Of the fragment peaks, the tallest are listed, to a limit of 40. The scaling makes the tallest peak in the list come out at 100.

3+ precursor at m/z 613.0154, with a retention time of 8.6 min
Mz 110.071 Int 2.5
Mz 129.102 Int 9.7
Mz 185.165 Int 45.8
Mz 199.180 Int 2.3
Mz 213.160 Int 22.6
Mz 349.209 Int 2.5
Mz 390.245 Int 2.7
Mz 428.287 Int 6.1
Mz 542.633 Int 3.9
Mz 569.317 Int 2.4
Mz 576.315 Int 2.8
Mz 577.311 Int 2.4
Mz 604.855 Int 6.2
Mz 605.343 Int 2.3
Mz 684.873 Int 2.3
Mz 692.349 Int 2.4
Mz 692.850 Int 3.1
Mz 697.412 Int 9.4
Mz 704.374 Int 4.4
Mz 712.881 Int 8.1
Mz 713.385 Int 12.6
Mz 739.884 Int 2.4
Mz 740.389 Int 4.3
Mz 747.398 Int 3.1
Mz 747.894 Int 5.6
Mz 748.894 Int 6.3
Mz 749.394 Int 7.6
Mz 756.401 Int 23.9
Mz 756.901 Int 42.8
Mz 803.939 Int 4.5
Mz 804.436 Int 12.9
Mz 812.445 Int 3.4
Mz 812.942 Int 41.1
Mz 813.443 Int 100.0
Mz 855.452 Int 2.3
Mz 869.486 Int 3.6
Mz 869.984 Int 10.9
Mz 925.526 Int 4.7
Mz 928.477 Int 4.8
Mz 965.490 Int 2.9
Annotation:
- 110.071: imm. H
- 129.102: y1-H2O
- 185.165: a2
- 213.160: b2
- 349.209: y5²⁺
- 569.317: y4
- 697.412: y5
- 704.374: y12-NH3²⁺
- 712.881: y12²⁺
- 713.385: y12²⁺ 13C
- 747.398: y13-H2O²⁺
- 747.894: y13-NH3²⁺
- 756.401: y13²⁺
- 756.901: y13²⁺ 13C
- 803.939: y14-H2O²⁺
- 804.436: y14-NH3²⁺
- 812.445: y6
- 812.942: y14²⁺
- 869.486: y15²⁺
- 925.526: y7
Top hit: VILSGGQEKIDKRHEK - 99%
Modifications: none
Formula: C79H137N25O25
Calculated monoisotopic mass: 1836.0217 Da
Share of listed intensity explained: 60%
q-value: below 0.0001
Organism: Akkermansia muciniphila
Neutral mass: 1836.024 Da
Order not fixed by the main ion series: G5-K9, R13-K16

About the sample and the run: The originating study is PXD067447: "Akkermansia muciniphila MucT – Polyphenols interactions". Derived from Akkermansia muciniphila ATCC BAA-835. Recorded for this sample: strain: MucT (ATCC BAA-835); material: cells; medium: basal medium; treatment: vehicle control; time: 12 h. Proteins were subjected to digestion with trypsin. Run on Orbitrap Exploris 480, fragmented with HCD.